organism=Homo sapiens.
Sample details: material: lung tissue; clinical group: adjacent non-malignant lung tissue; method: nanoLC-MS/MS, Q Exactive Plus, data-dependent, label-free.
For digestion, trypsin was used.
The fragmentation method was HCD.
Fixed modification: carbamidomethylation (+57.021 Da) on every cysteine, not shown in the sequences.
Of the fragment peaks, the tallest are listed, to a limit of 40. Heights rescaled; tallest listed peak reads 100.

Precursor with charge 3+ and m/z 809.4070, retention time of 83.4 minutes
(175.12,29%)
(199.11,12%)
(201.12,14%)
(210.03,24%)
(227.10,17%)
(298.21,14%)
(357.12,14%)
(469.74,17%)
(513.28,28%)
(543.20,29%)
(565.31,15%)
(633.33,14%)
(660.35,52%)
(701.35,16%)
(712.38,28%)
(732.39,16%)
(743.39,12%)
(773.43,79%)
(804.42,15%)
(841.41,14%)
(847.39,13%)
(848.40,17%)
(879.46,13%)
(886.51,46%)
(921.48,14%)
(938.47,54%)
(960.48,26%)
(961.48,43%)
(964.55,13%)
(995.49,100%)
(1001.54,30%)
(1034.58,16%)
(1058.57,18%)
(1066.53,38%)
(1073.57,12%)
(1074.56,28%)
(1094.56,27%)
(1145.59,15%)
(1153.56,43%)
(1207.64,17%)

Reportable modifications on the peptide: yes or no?
Yes, the following: carbamylation on the N-terminus.

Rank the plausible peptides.
[Carbamyl]-RDVVFLIDGSQSAGPEFQYVR [confident]

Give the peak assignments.
175.12 -> y1, 199.11 -> PE-CO internal, 227.10 -> PE internal, 469.74 -> y7++, 513.28 -> b4, 565.31 -> y4, 660.35 -> b5, 712.38 -> y5, 773.43 -> b6, 886.51 -> b7, 938.47 -> y7, 995.49 -> y8, 1001.54 -> b8, 1058.57 -> b9, 1066.53 -> y9, 1145.59 -> b10, 1153.56 -> y10

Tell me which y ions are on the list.
y1, y4, y5, y7, y8, y9 and y10.